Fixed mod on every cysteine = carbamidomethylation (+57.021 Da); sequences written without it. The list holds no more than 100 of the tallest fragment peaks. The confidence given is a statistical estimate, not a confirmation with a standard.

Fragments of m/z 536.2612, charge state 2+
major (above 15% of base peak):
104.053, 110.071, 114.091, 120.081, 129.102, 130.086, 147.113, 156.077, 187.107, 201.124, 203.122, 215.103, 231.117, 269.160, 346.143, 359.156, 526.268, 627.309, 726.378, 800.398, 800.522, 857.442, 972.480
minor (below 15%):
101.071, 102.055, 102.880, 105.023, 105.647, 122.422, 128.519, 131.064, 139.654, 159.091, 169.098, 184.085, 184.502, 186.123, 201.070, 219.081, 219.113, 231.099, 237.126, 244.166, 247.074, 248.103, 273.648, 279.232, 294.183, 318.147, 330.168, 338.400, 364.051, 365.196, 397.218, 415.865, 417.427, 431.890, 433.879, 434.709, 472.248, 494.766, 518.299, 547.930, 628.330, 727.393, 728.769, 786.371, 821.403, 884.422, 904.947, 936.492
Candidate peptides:
1. VDMVTEQLH, probability 99%
Formula: C45H74N12O16S
Monoisotopic mass: 1070.5066 Da
Precursor mass error: +1.1 ppm
Cleavages seen: 6 of 8
Species: Homo sapiens
Assignments: 156.077 (y1+), 269.160 (y2+), 397.218 (y3+), 627.309 (y5+), 726.378 (y6+), 215.103 (b2+), 346.143 (b3+), 187.107 (a2+), 318.147 (a3+), 201.124 (int. VT), 203.122 (int. MV-CO), 219.081 (int. DM-CO), 231.099 (int. TE), 231.117 (int. MV), 247.074 (int. DM), 330.168 (int. VTE), 359.156 (int. TEQ), 101.071 (Q immonium), 102.055 (E immonium), 104.053 (M immonium), 110.071 (H immonium)

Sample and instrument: Organism(s): Homo sapiens. Acquired with HCD fragmentation.